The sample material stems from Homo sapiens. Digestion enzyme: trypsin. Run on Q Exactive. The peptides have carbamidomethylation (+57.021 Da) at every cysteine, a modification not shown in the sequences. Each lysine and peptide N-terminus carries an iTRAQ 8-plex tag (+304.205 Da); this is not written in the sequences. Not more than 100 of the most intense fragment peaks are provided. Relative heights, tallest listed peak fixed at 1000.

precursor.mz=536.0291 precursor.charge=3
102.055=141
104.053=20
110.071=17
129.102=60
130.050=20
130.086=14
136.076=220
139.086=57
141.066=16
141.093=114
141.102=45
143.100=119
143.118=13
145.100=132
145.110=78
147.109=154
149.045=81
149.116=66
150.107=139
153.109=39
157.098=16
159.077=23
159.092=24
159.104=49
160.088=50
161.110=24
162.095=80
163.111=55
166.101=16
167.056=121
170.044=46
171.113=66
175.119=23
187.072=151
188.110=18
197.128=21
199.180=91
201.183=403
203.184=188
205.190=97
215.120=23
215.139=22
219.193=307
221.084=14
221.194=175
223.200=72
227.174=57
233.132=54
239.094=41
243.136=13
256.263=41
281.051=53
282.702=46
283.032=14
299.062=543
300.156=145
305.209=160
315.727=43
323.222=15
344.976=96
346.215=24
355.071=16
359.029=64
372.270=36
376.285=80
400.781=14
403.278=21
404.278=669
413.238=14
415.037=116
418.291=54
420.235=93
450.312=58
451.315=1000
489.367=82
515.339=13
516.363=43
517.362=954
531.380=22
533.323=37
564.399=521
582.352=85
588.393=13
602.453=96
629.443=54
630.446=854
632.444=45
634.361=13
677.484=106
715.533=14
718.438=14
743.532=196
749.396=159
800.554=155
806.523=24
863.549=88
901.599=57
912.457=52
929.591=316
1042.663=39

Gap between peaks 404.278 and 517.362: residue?
The two peaks differ by 113.084; this matches leucine or isoleucine (L/I), residue mass 113.084.

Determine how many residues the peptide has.
9 amino acid residues.

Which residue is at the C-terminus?
Lysine, written K.

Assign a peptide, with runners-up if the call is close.
VLIIGELLK (confidence 99%)

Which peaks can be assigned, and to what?
451.315 [y1], 564.399 [y2], 282.702 [y2(2+)], 677.484 [y3], 806.523 [y4], 863.549 [y5], 404.278 [b1], 517.362 [b2], 630.446 [b3], 743.532 [b4], 800.554 [b5], 929.591 [b6], 1042.663 [b7], 376.285 [a1], 489.367 [a2], 602.453 [a3], 715.533 [a4], 901.599 [a6], 143.118 [int. IG-28], 159.077 [int. GE-28], 171.113 [int. IG], 187.072 [int. GE], 199.180 [int. LI-28], 227.174 [int. LI], 300.156 [int. IGE], 413.238 [int. IIGE], 102.055 [imm E], 305.209 [intact tag]

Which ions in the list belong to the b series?
b1, b2, b3, b4, b5, b6 and b7.

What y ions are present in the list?
y1, y2, y3, y4 and y5.

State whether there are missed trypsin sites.
No missed cleavages.